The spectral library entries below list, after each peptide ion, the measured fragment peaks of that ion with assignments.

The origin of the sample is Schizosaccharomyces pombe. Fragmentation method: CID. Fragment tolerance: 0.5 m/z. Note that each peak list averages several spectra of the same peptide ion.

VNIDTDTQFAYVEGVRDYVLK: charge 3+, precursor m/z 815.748
425.10 / 19
540.10 / 15
589.40 / 31 <y10²⁺>
642.10 / 14
662.20 / 17
671.20 / 35 <y11²⁺>
688.30 / 34
728.20 / 14
732.80 / 27
739.00 / 104
742.30 / 15
786.70 / 14
835.60 / 32
841.30 / 15
842.30 / 14
844.30 / 49
853.40 / 16
864.20 / 14
869.40 / 15
870.90 / 23
875.70 / 45
885.60 / 14
886.40 / 25
894.80 / 136 <y15²⁺>
895.50 / 18
904.40 / 21
917.20 / 36
929.40 / 24
930.70 / 53
937.60 / 16
943.00 / 31
950.50 / 33
952.20 / 186 <y16²⁺>
956.30 / 24
969.60 / 16
976.60 / 16
978.20 / 18
980.20 / 25
993.60 / 36
994.40 / 17
1002.40 / 345 <y17²⁺>
1003.30 / 163
1005.50 / 20
1009.90 / 15
1010.70 / 29
1014.60 / 24
1037.70 / 15
1042.70 / 21
1043.80 / 18
1051.30 / 142 <y18-H2O²⁺>
1052.30 / 43
1060.20 / 1000 <y18²⁺>
1061.20 / 193
1063.60 / 13
1080.40 / 13
1107.50 / 44
1108.10 / 82
1109.60 / 21
1116.80 / 651 <y19²⁺>
1117.70 / 150
1123.00 / 13
1170.70 / 14
1173.80 / 53 <y20²⁺>
1179.30 / 32
Posterior probability: 99%

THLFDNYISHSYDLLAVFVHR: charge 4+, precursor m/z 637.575
239.10 / 156 <b2>
288.20 / 69
312.20 / 90 <y2>
329.30 / 111 <y5²⁺>
352.20 / 89 <b3>
364.90 / 72
406.50 / 60
411.30 / 263 <y3>
412.30 / 74 <y3 isotope>
510.40 / 60
540.40 / 61 <y4-H2O>
558.30 / 711 <y4>
559.40 / 212 <y4 isotope>
560.60 / 55
562.20 / 68
581.10 / 53
583.80 / 120
593.20 / 66
600.80 / 103
601.90 / 63
608.80 / 55
657.50 / 258 <y5>
658.60 / 115
660.60 / 139 <y11²⁺>
728.60 / 563 <y6>
729.60 / 214 <y6 isotope>
730.30 / 146
733.00 / 295 <y18³⁺>
734.80 / 117
748.10 / 88
752.50 / 67
763.50 / 147 <y13-H2O²⁺>
764.90 / 111
770.60 / 953 <y19³⁺>
771.40 / 283
772.60 / 289 <y13²⁺>
773.40 / 137
778.00 / 76
797.70 / 450 <b13²⁺>
798.50 / 203
804.00 / 87
827.50 / 61
829.20 / 112 <y14²⁺>
829.70 / 94
840.20 / 160
841.20 / 78
841.80 / 78
843.50 / 82
845.40 / 68
854.10 / 1000 <b14²⁺>
855.10 / 305
856.20 / 62
891.50 / 182 <b7>
892.60 / 75 <b7 isotope>
895.90 / 61
901.90 / 67
910.60 / 479 <y15²⁺ or b15²⁺>
911.40 / 160
919.50 / 65
938.00 / 91
946.30 / 832 <b16²⁺>
947.30 / 186
996.50 / 134
1069.60 / 66
Posterior probability: 99%